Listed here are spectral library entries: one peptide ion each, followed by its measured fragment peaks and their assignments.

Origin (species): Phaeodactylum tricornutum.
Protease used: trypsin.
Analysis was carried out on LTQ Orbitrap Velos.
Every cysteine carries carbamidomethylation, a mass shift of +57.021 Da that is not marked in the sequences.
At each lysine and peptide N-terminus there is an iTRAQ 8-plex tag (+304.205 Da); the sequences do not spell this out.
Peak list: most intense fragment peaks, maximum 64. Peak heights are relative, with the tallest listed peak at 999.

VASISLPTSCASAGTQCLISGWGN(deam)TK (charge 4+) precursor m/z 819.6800
133.043:68 [imm C(cam)]
142.078:59
145.603:63
159.092:343 [imm W]
219.194:135
234.835:58
265.415:54
305.212:95 [whole tag]
326.354:54
372.731:254
381.735:162
404.274:116 [b1]
451.315:269 [y1]
455.748:74 [y5²⁺]
475.296:70
484.262:84 [y6²⁺]
515.717:110
517.199:65
527.775:144 [y7²⁺]
544.331:58 [b3-H2O]
552.365:254 [y2]
562.347:110 [b3]
572.330:57
589.771:70
629.662:58
650.872:112
667.387:156 [y3]
675.432:102 [b4]
724.412:713 [y4]
725.432:96
732.459:82
744.100:69
744.449:178 [b5-H2O]
748.400:112
762.462:277 [b5]
781.297:54
790.422:152
790.619:74
797.456:124
798.105:74
798.409:77
833.276:64
836.165:59
857.532:363 [b6-H2O]
858.557:91
859.992:61
864.459:72
875.547:999 [b6]
909.492:108
910.482:186 [y5]
942.962:78 [y15²⁺]
967.516:302 [y6]
1053.547:96
1054.541:705 [y7]
1073.640:95 [b8]
1103.529:69
1133.534:74
1167.624:241 [y8]
1192.035:110
1201.085:171 [y20²⁺]
1201.572:140
1460.778:83 [b12-H2O]
1646.574:70
1927.201:68
Confidence in the match: 99%

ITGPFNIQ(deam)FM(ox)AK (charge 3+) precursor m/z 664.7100
102.054:113
175.118:109
219.195:223
221.194:110
288.203:186
305.212:308 [whole tag]
310.207:97
335.198:141 [y3²⁺]
376.251:147
379.284:118
408.732:680 [y4²⁺]
418.294:440 [b1]
427.744:128
442.273:115
451.315:898 [y1]
467.768:381
475.311:103
483.770:99
509.299:336
519.339:144 [b2]
522.353:961 [y2]
524.309:905
526.280:182
531.417:542
576.365:186 [b3]
580.313:93
587.304:103
588.832:556
589.325:165
590.350:96
590.799:165
607.319:242
619.406:241
643.371:410 [p-CH4SO³⁺]
644.325:169
646.986:157
652.988:176
658.994:419
659.388:95
662.385:119
669.386:668 [y3]
708.363:210
739.490:174
753.420:334
759.375:186
788.013:98
795.402:293
816.456:793 [y4]
820.488:167 [b5]
854.473:192
887.558:123
911.495:111
924.435:135
934.529:999 [b6]
945.502:615 [y5]
953.578:185
981.464:254
1024.621:350
1047.611:412 [b7]
1048.601:149
1139.527:139
1176.654:562 [b8]
1198.607:110
1323.727:96 [b9]
Confidence in the match: 99%